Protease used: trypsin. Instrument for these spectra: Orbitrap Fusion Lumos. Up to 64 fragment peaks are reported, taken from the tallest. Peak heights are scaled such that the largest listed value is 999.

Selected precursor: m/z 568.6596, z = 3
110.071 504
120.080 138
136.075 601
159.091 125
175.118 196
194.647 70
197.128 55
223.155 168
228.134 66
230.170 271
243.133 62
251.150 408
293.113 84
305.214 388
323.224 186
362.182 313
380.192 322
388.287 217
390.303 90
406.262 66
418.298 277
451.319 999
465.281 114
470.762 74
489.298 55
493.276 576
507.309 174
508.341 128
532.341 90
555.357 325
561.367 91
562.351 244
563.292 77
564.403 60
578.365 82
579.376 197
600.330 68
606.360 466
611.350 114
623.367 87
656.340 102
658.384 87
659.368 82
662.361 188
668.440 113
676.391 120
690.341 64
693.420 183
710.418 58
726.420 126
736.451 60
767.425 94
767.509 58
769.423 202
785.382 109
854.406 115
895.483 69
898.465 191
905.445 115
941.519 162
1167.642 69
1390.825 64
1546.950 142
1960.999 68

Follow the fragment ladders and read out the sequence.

The precursor ion (m/z 568.6596, charge 3+) has a neutral mass of 1702.957 Da.

Reading the y ions from the C-terminus, with water plus a proton (19.018) as the start:
y1 451.319: +432.301 = K(+304.21)
y2 579.376: +128.057 = Q
y3 693.420: +114.044 = N
MH+ - last y ion: 1010.54 = a gap (residues unknown)

The b series is read from the N-terminus and starts from a proton (1.007):
b2 251.150: +250.143 = a gap (could be H + L/I, in either order)
b3 380.192: +129.042 = E
b4 493.276: +113.084 = L/I
b5 606.360: +113.084 = L/I
b6 769.423: +163.063 = Y
b7 898.465: +129.042 = E

Across the two ladders, b 898.465 to the complement of y 693.420: 113.09 = L/I

Sequence with mass gaps: [250.143]ELLYELNQK(+304.21). L stands for leucine or isoleucine, which have the same mass.

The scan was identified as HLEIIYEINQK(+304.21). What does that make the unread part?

HL weighs 250.143, for the gap of 250.143.
The peptide's calculated mass is 1702.958 Da.

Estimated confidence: very high, 99%
Fragment matches: {"imm. H": 110.071, "imm. Y": 136.075, "a2+": 223.155, "int IN": 228.134, "int LE": 243.133, "b2+": 251.150, "int YE": 293.113, "intact tag": 305.214, "b3-H2O+": 362.182, "b3+": 380.192, "y1+": 451.319, "a4+": 465.281, "b4+": 493.276, "y2-H2O+": 561.367, "y2-NH3+": 562.351, "a5+": 578.365, "y2+": 579.376, "b5+": 606.360, "y3-NH3+": 676.391, "y3+": 693.420, "b6+": 769.423, "b7+": 898.465}